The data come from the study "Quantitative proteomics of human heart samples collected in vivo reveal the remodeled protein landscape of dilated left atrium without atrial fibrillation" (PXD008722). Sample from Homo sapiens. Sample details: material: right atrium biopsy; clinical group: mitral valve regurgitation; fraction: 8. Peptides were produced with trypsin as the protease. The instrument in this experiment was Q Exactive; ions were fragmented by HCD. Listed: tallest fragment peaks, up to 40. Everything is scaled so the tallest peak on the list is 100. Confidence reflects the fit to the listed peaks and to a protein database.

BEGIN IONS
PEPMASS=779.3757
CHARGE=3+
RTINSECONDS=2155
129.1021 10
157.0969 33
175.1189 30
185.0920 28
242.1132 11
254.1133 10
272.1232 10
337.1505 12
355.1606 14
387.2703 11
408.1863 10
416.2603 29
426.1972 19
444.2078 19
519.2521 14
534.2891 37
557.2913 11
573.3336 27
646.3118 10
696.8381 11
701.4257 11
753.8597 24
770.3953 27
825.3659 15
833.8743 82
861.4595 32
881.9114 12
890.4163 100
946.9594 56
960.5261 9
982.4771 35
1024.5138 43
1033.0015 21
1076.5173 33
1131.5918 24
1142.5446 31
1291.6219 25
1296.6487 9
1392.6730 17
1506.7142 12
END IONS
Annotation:
175.1189 → y1
387.2703 → y3
573.3336 → y5
701.4257 → y6
861.4595 → y7
960.5261 → y8
1131.5918 → y10
1291.6219 → y11
646.3118 → y11++
1392.6730 → y12
696.8381 → y12++
1506.7142 → y13
753.8597 → y13++
833.8743 → y14++
890.4163 → y15++
946.9594 → y16++
982.4771 → y17++
1033.0015 → y18++
1076.5173 → y19++
185.0920 → b2
272.1232 → b3
444.2078 → b5
557.2913 → b6
825.3659 → y14-NH3++
881.9114 → y15-NH3++
254.1133 → b3-H2O
355.1606 → b4-H2O
426.1972 → b5-H2O
157.0969 → a2
Interpretation: SPSTAILC[Carbamidomethyl]NTC[Carbamidomethyl]GNVC[Carbamidomethyl]KGEVLR (0.99)
Elemental formula: C94H162N30O33S3; Mass error: -1.3 ppm; Share of listed intensity explained: 76%; Bond coverage: 16 of 20; Source protein: Actin-binding LIM protein 2 (ABLIM2, Q6H8Q1); Neutral mass: 2335.105 Da; Residues the ladder does not order: S1-P2, G12-N13, G17-E18, V19-L20